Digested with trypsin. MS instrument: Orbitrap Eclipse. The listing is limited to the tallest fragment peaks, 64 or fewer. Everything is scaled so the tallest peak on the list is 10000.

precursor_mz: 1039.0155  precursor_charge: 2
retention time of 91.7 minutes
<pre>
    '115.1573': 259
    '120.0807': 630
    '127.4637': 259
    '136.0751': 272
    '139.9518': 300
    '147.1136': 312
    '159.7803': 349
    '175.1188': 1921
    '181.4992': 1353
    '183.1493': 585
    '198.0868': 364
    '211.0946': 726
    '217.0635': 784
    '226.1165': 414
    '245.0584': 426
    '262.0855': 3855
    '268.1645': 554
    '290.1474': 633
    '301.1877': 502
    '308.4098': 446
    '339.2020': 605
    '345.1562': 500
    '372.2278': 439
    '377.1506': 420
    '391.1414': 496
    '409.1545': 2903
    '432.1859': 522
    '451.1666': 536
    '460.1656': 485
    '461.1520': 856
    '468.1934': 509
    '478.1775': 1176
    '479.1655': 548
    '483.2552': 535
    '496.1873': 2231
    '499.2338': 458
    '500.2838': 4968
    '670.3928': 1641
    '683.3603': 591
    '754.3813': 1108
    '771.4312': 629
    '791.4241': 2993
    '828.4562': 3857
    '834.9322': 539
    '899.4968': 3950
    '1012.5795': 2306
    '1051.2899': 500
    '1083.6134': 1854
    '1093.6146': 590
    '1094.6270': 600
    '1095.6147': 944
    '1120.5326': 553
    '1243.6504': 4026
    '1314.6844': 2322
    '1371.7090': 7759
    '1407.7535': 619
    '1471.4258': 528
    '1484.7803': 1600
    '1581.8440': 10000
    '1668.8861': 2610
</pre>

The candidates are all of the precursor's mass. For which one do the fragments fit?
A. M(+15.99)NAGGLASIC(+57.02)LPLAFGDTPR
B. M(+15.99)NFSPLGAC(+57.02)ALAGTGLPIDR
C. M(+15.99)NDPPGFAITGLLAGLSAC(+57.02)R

Candidate B. b and y ion matches: 2 for A, 20 for B and 2 for C.

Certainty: 99%
Peak labels: y1 (175.1188); y2 (290.1474); y4 (500.2838); y6 (670.3928); y7 (771.4312); y8 (828.4562); y9 (899.4968); y10 (1012.5795); y11 (1083.6134); y12 (1243.6504); y13 (1314.6844); y14 (1371.7090); y15 (1484.7803); y16 (1581.8440); y16²⁺ (791.4241); y17 (1668.8861); y17²⁺ (834.9322); b2 (262.0855); b3 (409.1545); b4 (496.1873); y4-NH3 (483.2552); b2-CH4SO (198.0868); b2-NH3 (245.0584); b3-CH4SO (345.1562); b3-H2O (391.1414); b4-CH4SO (432.1859); b4-H2O (478.1775); b4-NH3 (479.1655); a4 (468.1934); internal PLG (268.1645); internal PLGA (339.2020); internal PLGAC(+57.02) (499.2338); immonium F (120.0807)